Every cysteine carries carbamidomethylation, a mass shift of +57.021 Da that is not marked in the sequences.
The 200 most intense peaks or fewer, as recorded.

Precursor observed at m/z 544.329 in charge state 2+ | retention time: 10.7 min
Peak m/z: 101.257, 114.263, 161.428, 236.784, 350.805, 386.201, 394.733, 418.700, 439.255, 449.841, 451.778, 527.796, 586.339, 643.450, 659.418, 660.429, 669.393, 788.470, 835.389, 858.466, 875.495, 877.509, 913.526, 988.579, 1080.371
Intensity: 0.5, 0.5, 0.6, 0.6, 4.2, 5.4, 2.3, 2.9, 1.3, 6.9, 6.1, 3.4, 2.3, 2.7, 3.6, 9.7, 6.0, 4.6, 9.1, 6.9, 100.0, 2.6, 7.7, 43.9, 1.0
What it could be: {"VLSEIKKDR": "99%"}
Elemental formula: C47H86N14O15
Explained intensity: 72%
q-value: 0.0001
Neutral mass: 1086.643 Da
Order taken from the database: I5-D8
Annotation:
| m/z | ion |
|---|---|
| 875.495 | y7 |
| 988.579 | y8 |
| 913.526 | b8 |
| 858.466 | y7-NH3 |
| 788.470 | y6 |
| 659.418 | y5 |
| 394.733 | y6++ |

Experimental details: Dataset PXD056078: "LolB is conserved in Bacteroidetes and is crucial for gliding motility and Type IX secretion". The origin of the sample is Flavobacterium johnsoniae. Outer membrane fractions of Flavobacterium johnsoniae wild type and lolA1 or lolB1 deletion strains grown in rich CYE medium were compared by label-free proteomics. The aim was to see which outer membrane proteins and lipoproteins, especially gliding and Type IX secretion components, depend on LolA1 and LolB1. Proteolysis was carried out with trypsin. The instrument used was timsTOF Pro.